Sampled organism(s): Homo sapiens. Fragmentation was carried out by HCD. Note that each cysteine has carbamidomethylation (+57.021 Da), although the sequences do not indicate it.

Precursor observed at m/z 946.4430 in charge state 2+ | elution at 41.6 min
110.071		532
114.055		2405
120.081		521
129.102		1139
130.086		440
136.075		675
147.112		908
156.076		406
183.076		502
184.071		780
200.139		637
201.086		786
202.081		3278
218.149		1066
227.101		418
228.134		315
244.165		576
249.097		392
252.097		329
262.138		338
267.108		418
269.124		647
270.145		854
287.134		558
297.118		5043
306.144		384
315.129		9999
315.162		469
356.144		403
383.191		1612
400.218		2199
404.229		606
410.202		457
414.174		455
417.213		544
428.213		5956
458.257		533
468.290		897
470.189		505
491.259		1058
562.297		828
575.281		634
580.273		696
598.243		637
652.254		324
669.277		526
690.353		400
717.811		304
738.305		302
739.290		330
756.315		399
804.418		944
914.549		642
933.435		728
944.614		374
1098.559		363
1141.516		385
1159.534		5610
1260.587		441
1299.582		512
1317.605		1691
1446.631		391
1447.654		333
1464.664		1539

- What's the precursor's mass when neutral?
  M = (m/z − 1.00728) × 2 = 1890.871 Da.

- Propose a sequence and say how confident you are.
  {"[+42.0106]-ASNIFGTPEENQASWAK": "very high, 99%"}

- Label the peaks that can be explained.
  147.11 y1 +K
218.15 y2 +A
404.23 y3 +W
491.26 y4 +S
562.30 y5 +A
690.35 y6 +Q
933.44 y8 +EN
1159.53 y10 +PE
580.27 y10^2
1260.59 y11 +T
1317.61 y12 +G
1464.66 y13 +F
114.06 b1 +[+42.0106]-A
201.09 b2 +S
315.13 b3 +N
428.21 b4 +I
575.28 b5 +F
129.10 y1-18
130.09 y1-17
200.14 y2-18
1141.52 y10-18
1299.58 y12-18
1447.65 y13-17
183.08 b2-18
297.12 b3-18
410.20 b4-18
287.13 a3
400.22 a4
184.07 int SN-18
202.08 int SN
227.10 int PE
228.13 int NI
306.14 int FGT
356.14 int PEE
470.19 int PEEN
598.24 int PEENQ
120.08 imm(F)

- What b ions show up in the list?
  b1, b2, b3, b4 and b5.

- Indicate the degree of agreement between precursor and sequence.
  Against the calculated m/z of 946.4447, the error is -1.8 ppm.